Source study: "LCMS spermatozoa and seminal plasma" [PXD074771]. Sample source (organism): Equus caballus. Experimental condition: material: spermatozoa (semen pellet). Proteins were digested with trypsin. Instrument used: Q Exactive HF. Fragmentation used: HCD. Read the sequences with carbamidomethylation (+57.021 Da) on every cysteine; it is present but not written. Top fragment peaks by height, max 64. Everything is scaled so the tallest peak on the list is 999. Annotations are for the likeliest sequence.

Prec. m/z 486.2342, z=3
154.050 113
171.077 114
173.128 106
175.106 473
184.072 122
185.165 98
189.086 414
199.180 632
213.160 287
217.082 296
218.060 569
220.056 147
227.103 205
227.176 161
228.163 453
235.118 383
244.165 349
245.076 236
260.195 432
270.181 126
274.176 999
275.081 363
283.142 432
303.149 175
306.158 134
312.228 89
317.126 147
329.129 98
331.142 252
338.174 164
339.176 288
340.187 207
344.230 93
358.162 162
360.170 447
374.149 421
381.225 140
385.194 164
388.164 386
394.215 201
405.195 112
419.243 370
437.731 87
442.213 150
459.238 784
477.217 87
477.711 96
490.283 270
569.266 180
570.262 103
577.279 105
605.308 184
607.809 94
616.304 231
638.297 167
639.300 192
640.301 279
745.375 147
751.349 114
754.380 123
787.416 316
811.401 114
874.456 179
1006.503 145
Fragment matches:
mz,ion
189.086,a2
217.082,b2
306.158,y2
419.243,y3
490.283,y4
605.308,y5
1006.503,y9
Candidates, best first: {"SEPHSLSNDALMR": 0.90}
Molecular formula: C59H97N19O22S | Precursor mass error: +2.2 ppm | Share of listed intensity explained: 12% | Backbone bonds with an ion: 6 of 12 | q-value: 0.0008 | Protein: Diablo IAP-binding mitochondrial protein (DIABLO, F7D7B2) | Protein positions: 94-106 | Neutral mass: 1455.681 Da